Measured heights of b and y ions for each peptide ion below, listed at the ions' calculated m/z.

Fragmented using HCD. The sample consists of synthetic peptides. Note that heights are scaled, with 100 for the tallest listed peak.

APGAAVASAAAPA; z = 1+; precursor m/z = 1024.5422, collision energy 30
```text
(226.119,27) "b3"
(258.145,12) "y3"
(297.156,64) "b4"
(329.182,11) "y4"
(368.193,23) "b5"
(467.261,100) "b6"
(538.298,46) "b7"
(625.330,42) "b8"
(696.367,92) "b9"
(767.405,89) "b10"
(838.442,47) "b11"
```

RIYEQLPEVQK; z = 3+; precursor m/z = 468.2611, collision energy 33
```text
(147.113,12) "y1"
(270.192,9) "b2"
(275.171,12) "y2"
(281.653,3) "b4^2"
(300.671,27) "y5^2"
(345.682,1) "b5^2"
(374.240,22) "y3"
(433.256,29) "b3"
(503.282,13) "y4"
(562.298,70) "b4"
(600.335,95) "y5"
(690.357,100) "b5"
(713.419,7) "y6"
(803.441,8) "b6"
```

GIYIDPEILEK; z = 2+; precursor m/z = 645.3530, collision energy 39
```text
(147.113,24) "y1"
(171.113,22) "b2"
(276.155,19) "y2"
(334.176,26) "b3"
(364.713,4) "y6^2"
(389.239,51) "y3"
(502.324,34) "y4"
(631.366,7) "y5"
(728.419,100) "y6"
(843.446,28) "y7"
(956.530,11) "y8"
(1119.593,5) "y9"
```

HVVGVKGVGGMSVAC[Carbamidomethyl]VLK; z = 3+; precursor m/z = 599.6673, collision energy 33
```text
(147.113,50) "y1"
(237.135,100) "b2"
(260.197,28) "y2"
(336.203,19) "b3"
(339.208,18) "b7^2"
(359.265,8) "y3"
(393.224,19) "b4"
(492.293,40) "b5"
(519.296,14) "y4"
(554.800,7) "b12^2"
(590.333,35) "y5"
(604.334,7) "b13^2"
(653.354,36) "y13^2"
(689.401,16) "y6"
(719.868,13) "b15^2"
(731.399,6) "y15^2"
(776.433,41) "y7"
(780.934,36) "y16^2"
(830.468,7) "y17^2"
(907.474,13) "y8"
(964.495,20) "y9"
(1021.517,57) "y10"
(1177.607,27) "y12"
```

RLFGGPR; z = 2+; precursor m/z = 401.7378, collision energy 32
```text
(175.119,34) "y1"
(270.192,7) "b2"
(272.172,5) "y2"
(329.193,3) "y3"
(386.215,22) "y4"
(417.261,12) "b3"
(474.282,21) "b4"
(531.304,100) "b5"
(533.283,68) "y5"
(628.357,17) "b6"
(646.367,82) "y6"
```

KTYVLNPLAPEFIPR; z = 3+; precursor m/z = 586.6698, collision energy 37
```text
(175.119,15) "y1"
(272.172,21) "y2"
(360.208,1) "b6^2"
(379.713,32) "y6^2"
(385.256,9) "y3"
(408.734,3) "b7^2"
(415.232,2) "y7^2"
(492.282,3) "b4"
(532.324,59) "y4"
(605.366,4) "b5"
(661.367,44) "y5"
(719.409,64) "b6"
(758.420,100) "y6"
(816.461,6) "b7"
(829.457,20) "y7"
(929.545,6) "b8"
(942.541,7) "y8"
(1000.583,3) "b9"
(1039.594,7) "y9"
```